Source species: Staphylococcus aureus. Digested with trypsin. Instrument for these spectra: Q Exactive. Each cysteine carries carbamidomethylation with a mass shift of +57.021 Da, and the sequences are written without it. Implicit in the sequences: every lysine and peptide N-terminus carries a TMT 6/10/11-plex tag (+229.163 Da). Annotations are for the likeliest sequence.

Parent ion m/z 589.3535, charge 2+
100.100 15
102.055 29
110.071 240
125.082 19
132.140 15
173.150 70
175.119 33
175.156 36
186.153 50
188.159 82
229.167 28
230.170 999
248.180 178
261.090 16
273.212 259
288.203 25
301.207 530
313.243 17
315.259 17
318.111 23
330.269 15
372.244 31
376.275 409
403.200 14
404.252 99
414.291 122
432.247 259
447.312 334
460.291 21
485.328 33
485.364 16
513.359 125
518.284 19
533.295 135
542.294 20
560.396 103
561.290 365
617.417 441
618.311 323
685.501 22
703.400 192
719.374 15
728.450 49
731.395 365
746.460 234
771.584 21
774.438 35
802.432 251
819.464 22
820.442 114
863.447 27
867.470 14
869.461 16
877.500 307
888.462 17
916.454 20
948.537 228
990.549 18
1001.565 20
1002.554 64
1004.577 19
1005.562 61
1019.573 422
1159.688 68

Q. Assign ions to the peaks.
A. 376.275 y1, 447.312 y2, 560.396 y3, 617.417 y4, 746.460 y5, 877.500 y6, 301.207 b1, 432.247 b2, 561.290 b3, 618.311 b4, 731.395 b5, 802.432 b6, 728.450 y5-H2O, 273.212 a1, 404.252 a2, 533.295 a3, 703.400 a5, 774.438 a6, 261.090 int ME, 318.111 int MEG, 102.055 immonium E, 230.170 cleaved tag

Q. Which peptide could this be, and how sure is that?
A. AMEGLAK 0.99

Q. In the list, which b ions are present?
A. b1, b2, b3, b4, b5 and b6.

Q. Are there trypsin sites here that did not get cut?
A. No, none.